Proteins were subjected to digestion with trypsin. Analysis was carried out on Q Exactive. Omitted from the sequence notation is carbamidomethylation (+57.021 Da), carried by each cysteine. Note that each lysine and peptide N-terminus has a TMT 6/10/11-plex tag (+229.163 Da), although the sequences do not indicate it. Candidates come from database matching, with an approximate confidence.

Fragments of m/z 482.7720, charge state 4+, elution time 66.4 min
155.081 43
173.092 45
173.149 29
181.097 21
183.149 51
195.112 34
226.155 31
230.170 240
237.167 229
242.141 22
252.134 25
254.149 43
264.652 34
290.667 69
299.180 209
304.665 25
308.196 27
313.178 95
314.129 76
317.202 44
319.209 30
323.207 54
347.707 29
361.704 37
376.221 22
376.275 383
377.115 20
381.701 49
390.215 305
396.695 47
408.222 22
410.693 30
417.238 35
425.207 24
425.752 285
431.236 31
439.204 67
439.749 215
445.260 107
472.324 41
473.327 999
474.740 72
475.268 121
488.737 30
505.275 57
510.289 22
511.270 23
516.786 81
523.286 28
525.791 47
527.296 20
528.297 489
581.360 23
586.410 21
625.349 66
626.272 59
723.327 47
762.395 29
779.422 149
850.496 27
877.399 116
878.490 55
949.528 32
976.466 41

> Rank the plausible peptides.
SQT(+79.97)PPGVATPPIPK - very strong

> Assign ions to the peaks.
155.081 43 PG internal
173.092 45 AT internal
173.149 29 none
181.097 21 none
183.149 51 none
195.112 34 PP internal
226.155 31 none
230.170 240 whole tag
237.167 229 y2(2+)
242.141 22 none
252.134 25 PPG internal
254.149 43 PGV internal
264.652 34 none
290.667 69 none
299.180 209 none
304.665 25 none
308.196 27 PPI internal
313.178 95 none
314.129 76 none
317.202 44 b1
319.209 30 none
323.207 54 none
347.707 29 none
361.704 37 none
376.221 22 none
376.275 383 y1
377.115 20 none
381.701 49 none
390.215 305 none
396.695 47 none
408.222 22 none
410.693 30 none
417.238 35 none
425.207 24 none
425.752 285 none
431.236 31 none
439.204 67 none
439.749 215 none
445.260 107 b2
472.324 41 none
473.327 999 y2
474.740 72 none
475.268 121 none
488.737 30 none
505.275 57 none
510.289 22 none
511.270 23 none
516.786 81 none
523.286 28 PPGVAT internal
525.791 47 none
527.296 20 none
528.297 489 b3-H3PO4
581.360 23 none
586.410 21 y3
625.349 66 b4-H3PO4
626.272 59 b3
723.327 47 b4
762.395 29 none
779.422 149 b6-H3PO4
850.496 27 none
877.399 116 b6
878.490 55 b7-H3PO4
949.528 32 b8-H3PO4
976.466 41 b7

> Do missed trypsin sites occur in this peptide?
No site was missed.